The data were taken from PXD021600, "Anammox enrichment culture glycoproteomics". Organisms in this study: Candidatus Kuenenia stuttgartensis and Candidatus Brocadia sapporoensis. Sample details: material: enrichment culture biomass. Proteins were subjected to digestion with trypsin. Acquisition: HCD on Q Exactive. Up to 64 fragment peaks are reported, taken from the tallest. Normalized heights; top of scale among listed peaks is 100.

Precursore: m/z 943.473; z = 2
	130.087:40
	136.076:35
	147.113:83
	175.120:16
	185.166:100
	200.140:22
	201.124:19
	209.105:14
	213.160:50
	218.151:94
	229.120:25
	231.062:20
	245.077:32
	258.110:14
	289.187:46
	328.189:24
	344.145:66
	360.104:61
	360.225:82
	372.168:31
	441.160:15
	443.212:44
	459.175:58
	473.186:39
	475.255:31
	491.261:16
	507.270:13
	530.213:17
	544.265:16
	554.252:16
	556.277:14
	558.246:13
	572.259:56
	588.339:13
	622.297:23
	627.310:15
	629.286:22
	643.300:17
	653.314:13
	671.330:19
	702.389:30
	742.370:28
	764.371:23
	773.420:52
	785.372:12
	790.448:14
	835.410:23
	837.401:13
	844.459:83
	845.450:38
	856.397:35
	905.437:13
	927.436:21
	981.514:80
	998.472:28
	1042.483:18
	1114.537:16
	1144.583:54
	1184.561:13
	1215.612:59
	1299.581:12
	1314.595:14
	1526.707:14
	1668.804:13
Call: VLN(+0.98)DEVAYHAANIDAAAK
Chance of being right: 0.99
Modified residues: deamidation on N3 | Chemical formula: C82H128N22O29 | Theoretical neutral mass: 1884.9218 Da | Cleavages seen: 16 of 17 | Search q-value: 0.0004 | Source protein: Small soluble cyt c (naxL, Q1Q7P4)
Ions assigned:
	130.087:40 (y1-NH3)
	136.076:35 (immonium Y)
	147.113:83 (y1)
	175.120:16 (n/a)
	185.166:100 (a2)
	200.140:22 (y2-H2O)
	201.124:19 (y2-NH3)
	209.105:14 (int(HA))
	213.160:50 (b2)
	218.151:94 (y2)
	229.120:25 (int(LN(+0.98)))
	231.062:20 (int(N(+0.98)D))
	245.077:32 (int(DE))
	258.110:14 (int(DAA))
	289.187:46 (y3)
	328.189:24 (b3)
	344.145:66 (int(LN(+0.98)D))
	360.104:61 (int(N(+0.98)DE))
	360.225:82 (y4)
	372.168:31 (int(AYH))
	441.160:15 (n/a)
	443.212:44 (b4)
	459.175:58 (int(N(+0.98)DEV))
	473.186:39 (n/a)
	475.255:31 (y5)
	491.261:16 (y10++)
	507.270:13 (n/a)
	530.213:17 (n/a)
	544.265:16 (a5)
	554.252:16 (b5-H2O)
	556.277:14 (n/a)
	558.246:13 (n/a)
	572.259:56 (b5)
	588.339:13 (y6)
	622.297:23 (n/a)
	627.310:15 (n/a)
	629.286:22 (n/a)
	643.300:17 (n/a)
	653.314:13 (b6-H2O)
	671.330:19 (b6)
	702.389:30 (y7)
	742.370:28 (b7)
	764.371:23 (n/a)
	773.420:52 (y8)
	785.372:12 (n/a)
	790.448:14 (n/a)
	835.410:23 (n/a)
	837.401:13 (y16++)
	844.459:83 (y9)
	845.450:38 (n/a)
	856.397:35 (n/a)
	905.437:13 (b8)
	927.436:21 (n/a)
	981.514:80 (y10)
	998.472:28 (n/a)
	1042.483:18 (b9)
	1114.537:16 (n/a)
	1144.583:54 (y11)
	1184.561:13 (b11)
	1215.612:59 (y12)
	1299.581:12 (n/a)
	1314.595:14 (n/a)
	1526.707:14 (b14)
	1668.804:13 (b16)